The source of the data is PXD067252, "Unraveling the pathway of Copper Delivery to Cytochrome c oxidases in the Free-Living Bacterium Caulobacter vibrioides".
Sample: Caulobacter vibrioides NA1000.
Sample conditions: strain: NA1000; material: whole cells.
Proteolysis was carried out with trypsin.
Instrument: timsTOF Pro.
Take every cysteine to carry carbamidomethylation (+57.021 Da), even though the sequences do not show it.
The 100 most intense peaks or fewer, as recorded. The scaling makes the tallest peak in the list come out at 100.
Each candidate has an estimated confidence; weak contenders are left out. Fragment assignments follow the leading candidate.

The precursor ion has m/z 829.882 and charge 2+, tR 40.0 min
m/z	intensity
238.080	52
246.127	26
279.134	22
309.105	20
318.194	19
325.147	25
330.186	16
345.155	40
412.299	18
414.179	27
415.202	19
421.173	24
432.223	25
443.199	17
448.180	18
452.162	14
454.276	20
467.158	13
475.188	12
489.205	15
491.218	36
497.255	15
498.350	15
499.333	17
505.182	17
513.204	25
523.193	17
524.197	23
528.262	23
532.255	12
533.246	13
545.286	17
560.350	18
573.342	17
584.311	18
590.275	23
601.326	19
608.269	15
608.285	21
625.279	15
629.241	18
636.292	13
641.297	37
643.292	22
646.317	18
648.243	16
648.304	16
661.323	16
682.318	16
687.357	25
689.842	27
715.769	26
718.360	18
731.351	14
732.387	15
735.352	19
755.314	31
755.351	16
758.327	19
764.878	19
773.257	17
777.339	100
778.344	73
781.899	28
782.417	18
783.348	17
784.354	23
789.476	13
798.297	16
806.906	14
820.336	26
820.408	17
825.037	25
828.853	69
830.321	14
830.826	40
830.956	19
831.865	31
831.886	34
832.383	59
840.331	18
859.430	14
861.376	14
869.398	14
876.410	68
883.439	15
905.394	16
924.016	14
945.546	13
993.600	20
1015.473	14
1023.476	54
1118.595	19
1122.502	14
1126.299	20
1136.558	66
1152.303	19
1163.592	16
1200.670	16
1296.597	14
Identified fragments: 345.155 = b4-18, 415.202 = y4-17, 432.223 = y4, 505.182 = b5-18, 523.193 = b5, 608.285 = a6, 636.292 = b6, 648.304 = y6, 777.339 = y7, 778.344 = y7 13C, 783.348 = b7, 876.410 = y8, 1023.476 = y9, 1136.558 = y10, 1296.597 = y11
Peptide call: GASFCLFVETDDAAR, 99%
Molecular formula: C71H107N19O25S
Theoretical neutral mass: 1657.7406 Da
Explained intensity: 24%
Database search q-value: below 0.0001
From protein: Methyltransferase (CCNA_00227, A0A0H3C429)
Protein positions: 68-82
Observed mass: 1657.749 Da